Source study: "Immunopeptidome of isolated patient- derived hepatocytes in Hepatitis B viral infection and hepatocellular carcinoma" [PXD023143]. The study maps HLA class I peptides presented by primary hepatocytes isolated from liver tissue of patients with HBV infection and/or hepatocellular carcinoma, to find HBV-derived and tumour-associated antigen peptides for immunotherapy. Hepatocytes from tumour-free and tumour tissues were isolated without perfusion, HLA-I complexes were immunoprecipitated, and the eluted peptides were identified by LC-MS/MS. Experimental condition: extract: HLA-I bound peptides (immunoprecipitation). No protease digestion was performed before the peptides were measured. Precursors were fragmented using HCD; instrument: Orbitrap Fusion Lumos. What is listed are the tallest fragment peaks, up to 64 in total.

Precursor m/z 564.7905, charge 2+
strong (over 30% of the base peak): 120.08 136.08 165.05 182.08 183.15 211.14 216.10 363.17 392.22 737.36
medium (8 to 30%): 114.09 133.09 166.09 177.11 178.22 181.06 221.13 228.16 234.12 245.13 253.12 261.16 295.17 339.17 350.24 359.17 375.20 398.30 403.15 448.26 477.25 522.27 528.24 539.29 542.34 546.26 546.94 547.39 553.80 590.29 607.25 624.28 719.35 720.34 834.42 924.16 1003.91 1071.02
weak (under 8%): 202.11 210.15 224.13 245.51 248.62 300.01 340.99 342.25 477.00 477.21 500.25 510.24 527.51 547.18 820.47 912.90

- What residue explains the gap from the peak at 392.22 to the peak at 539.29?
  Gap 147.07: phenylalanine (F), residue mass 147.07.

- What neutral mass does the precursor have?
  With 1.00728 as the proton mass, (m/z − 1.00728) × 2 = 1127.566 Da.

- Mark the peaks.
  182.08,y1 +Y
295.17,y2 +I
392.22,y3 +P
539.29,y4 +F
216.10,b2 +SQ
363.17,b3 +F
590.29,b5 +IN
737.36,b6 +F
834.42,b7 +P
719.35,b6-H2O
720.34,b6-NH3
183.15,internal PI-CO
211.14,internal PI
245.13,internal FP
261.16,internal FI
359.17,internal NFP
375.20,internal FIN
522.27,internal FINF
120.08,imm. F
136.08,imm. Y

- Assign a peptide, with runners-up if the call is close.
  1. SQFINFPIY | near certain, 99%

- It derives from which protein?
  Endoplasmin (HSP90B1, P14625), residues 272 to 280.

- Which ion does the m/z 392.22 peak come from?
  m/z 392.22 is assigned as y3, that is, the last 3 residues (PIY), charge 1+.